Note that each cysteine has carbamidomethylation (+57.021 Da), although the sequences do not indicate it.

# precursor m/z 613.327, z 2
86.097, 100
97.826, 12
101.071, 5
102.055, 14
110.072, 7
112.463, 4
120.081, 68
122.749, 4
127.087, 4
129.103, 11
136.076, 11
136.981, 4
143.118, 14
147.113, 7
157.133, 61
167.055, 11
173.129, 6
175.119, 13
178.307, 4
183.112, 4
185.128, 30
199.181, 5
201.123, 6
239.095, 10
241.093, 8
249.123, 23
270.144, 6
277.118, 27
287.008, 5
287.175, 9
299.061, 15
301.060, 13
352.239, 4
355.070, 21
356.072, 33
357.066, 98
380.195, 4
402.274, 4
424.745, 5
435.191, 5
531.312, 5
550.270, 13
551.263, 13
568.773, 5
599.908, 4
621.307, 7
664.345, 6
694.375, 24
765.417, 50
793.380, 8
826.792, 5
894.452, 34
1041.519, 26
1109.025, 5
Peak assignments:
86.097  imm. L/I
120.081  imm. F
157.133  a(2)
765.417  y(7)
894.452  y(8)
185.128  b(2)
277.118  int FE
1041.519  y(9)
694.375  y(6)
249.123  int FE-CO
102.055  imm. E
136.076  imm. Y
129.103  y(1)-H2O
147.113  y(1)
201.123  y(2)-NH3
531.312  y(5)
402.274  y(4)
Interpretation: ALFEAYEALAK [0.99]
Modifications: none
Chemical formula: C58H88N12O17
Intensity explained: 56%
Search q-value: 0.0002
Precursor neutral mass: 1224.639 Da

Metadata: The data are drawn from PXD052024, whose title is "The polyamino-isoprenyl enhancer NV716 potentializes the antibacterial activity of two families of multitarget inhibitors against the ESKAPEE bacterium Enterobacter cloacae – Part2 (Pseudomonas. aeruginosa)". The sample under study is from Pseudomonas aeruginosa BWHPSA046. Sample conditions: strain: PAO1; material: total cell lysate; extract: streptavidin enrichment of desthiobiotin-clicked proteins. The sample was digested using trypsin. Instrument: Q Exactive Plus. Peaks come from MaxQuant's processed lists, in which most multiply charged fragments are given as 1+.